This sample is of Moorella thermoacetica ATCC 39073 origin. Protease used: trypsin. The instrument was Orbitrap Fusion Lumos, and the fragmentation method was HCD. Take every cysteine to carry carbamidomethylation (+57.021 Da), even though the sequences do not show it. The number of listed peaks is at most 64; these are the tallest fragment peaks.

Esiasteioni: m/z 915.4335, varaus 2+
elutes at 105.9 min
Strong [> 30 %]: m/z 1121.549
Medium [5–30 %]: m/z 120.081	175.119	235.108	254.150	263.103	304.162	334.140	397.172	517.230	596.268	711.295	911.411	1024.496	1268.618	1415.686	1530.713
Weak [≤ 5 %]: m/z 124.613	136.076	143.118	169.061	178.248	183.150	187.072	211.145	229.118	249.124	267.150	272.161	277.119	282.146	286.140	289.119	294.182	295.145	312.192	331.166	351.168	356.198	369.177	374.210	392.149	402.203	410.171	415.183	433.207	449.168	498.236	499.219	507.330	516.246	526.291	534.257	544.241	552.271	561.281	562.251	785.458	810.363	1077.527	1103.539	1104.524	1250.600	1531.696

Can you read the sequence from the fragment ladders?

The 2+ precursor at m/z 915.4335 corresponds to a neutral mass of 1828.852 Da.

In the y series, reading runs from the C-terminus and begins at water plus a proton (19.018):
y1 175.119: +156.101 = R
y2 304.162: +129.043 = E
y3 433.207: +129.045 = E
y4 596.268: +163.061 = Y
y5 711.295: +115.027 = D
y6 810.363: +99.068 = V
y7 911.411: +101.048 = T
y8 1024.496: +113.085 = L/I
y9 1121.549: +97.053 = P
y10 1268.618: +147.069 = F
y11 1415.686: +147.068 = F
y12 1530.713: +115.027 = D
Delta (MH+ - last y): 299.15 = a gap that may be L/I + W (this step gives no order)

b series, reading in from the N-terminus, initial value a proton (1.007):
b 187.072: +186.065 = a gap that may be W, or A + D, or E + G (this step gives no order)
b 415.183: +228.111 = a gap that may be D + L/I, or E + V, or M + P (this step gives no order)
b 562.251: +147.068 = F

Joining the ladders at b 187.072 and y 1530.713: 113.08 = L/I

That gives <gap 186.065>LDFFPLTVDYEER; these steps do not settle the rest. Mass does not tell L from I, so L stands for either.

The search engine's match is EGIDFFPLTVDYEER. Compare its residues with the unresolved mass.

- EG: calculated 186.064, observed 186.065
Peptide mass: 1828.852 Da (calculated).

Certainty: 99%
What each peak is:
immonium F: 120.081
immonium Y: 136.076
b(2)-H2O: 169.061
y(1): 175.119
int. PL-CO: 183.150
b(2): 187.072
int. PL: 211.145
int. ID: 229.118
int. DF-CO: 235.108
int. DF: 263.103
int. FF-CO: 267.150
a(3): 272.161
b(3)-H2O: 282.146
int. GID: 286.140
int. PLT-H2O: 294.182
int. FF: 295.145
y(2): 304.162
int. PLT: 312.192
b(4)-H2O: 397.172
int. DFF: 410.171
b(4): 415.183
y(3): 433.207
int. PLTVD: 526.291
a(5): 534.257
b(5)-H2O: 544.241
y(9)-H2O^2: 552.271
y(9)^2: 561.281
b(5): 562.251
y(4): 596.268
y(5): 711.295
y(6): 810.363
y(7): 911.411
y(8): 1024.496
y(9)-H2O: 1103.539
y(9)-NH3: 1104.524
y(9): 1121.549
y(10)-H2O: 1250.600
y(10): 1268.618
y(11): 1415.686
y(12): 1530.713